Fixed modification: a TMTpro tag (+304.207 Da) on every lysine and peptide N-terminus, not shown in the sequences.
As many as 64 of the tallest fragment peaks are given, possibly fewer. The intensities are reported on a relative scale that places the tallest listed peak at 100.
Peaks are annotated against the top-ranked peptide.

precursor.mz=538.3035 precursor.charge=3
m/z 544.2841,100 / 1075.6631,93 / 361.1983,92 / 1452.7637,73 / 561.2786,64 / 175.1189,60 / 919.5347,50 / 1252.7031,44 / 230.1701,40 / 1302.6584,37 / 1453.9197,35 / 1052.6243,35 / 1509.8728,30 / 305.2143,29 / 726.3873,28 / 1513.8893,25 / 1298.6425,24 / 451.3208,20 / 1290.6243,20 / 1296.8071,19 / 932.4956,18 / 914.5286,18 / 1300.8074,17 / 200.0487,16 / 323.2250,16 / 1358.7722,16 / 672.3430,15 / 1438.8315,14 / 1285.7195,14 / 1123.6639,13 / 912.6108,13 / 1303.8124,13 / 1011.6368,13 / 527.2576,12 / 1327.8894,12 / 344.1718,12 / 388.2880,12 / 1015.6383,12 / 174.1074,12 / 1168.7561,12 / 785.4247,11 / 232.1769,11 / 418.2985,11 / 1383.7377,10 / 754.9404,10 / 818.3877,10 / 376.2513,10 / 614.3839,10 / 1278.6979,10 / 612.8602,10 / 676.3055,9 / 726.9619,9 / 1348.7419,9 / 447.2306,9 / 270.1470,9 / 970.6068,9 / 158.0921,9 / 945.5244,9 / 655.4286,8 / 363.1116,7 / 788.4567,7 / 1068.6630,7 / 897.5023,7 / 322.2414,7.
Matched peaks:
361.1983  y(2)
561.2786  y(4)
175.1189  y(1)
1252.7031  b(6)
1052.6243  b(4)
305.2143  whole tag
1123.6639  b(5)
344.1718  y(2)-NH3
376.2513  b(1)
676.3055  y(5)
158.0921  y(1)-NH3
Possible identities:
- AKEDAEWR - 0.99
PTMs: only the fixed ones
Elemental formula: C59[13C]14H115N15[15N]4O21
Theoretical neutral mass: 1611.8866 Da
Precursor mass error: +1.3 ppm
Cleavages seen: 6 of 7
Source protein: Oxysterol-binding protein-related protein 2 (Osbpl2, Q8BX94)
Species: Mus musculus
Neutral mass: 1611.889 Da
Stretches of unproven order: K2-E3

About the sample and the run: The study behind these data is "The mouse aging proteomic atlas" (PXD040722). Material from Mus musculus was analysed. Experimental condition: strain: C57BL/6J; genotype: wild type; mixed in run: ages 6, 15, 24 and 30 months. Peptides were produced with trypsin as the protease. Acquisition was done on Orbitrap Fusion Lumos.